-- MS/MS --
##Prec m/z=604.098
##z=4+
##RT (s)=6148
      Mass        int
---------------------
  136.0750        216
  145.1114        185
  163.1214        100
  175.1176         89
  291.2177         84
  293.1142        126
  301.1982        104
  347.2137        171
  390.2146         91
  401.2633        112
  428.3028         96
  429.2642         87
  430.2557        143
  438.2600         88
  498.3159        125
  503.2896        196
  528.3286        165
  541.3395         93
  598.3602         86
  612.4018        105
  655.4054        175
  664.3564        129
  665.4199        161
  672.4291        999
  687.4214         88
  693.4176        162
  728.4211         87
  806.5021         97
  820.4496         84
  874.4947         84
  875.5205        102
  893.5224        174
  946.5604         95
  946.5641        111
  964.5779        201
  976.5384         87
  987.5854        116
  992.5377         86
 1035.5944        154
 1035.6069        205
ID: (itraq4)-FK(itraq4)EISAAYEVLSDPQK(itraq4)R [confident, 99%]
Monoisotopic mass: 2412.3378 Da; Bonds covered: 10 of 16; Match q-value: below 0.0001; Observed mass: 2412.363 Da; Residues the ladder does not order: F1-E3, Y8-E9, S12-D13, P14-K16
Peak identities: 175.1176 is y1, 672.4291 is y4, 874.4947 is y6, 987.5854 is y7, 693.4176 is b3, 347.2137 is b3(2+), 806.5021 is b4, 893.5224 is b5, 964.5779 is b6, 1035.6069 is b7, 664.3564 is b9(2+), 655.4054 is y4-NH3, 875.5205 is b5-H2O, 438.2600 is b5-H2O(2+), 946.5604 is b6-H2O, 665.4199 is a3, 293.1142 is int YE, 401.2633 is int QK(itraq4), 498.3159 is int PQK(itraq4), 136.0750 is Imm-Y

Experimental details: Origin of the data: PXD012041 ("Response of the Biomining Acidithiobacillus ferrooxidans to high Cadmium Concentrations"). The origin of the sample is Acidithiobacillus ferrooxidans ATCC 53993. Conditions of this sample: strain: ATCC 53993; material: cells; itraq mix: control (114), adapted to 100 mM CdSO4 (115), 60 min shock in 75 mM CdSO4 (116). Protein digestion was performed with trypsin. Measured on TripleTOF 5600.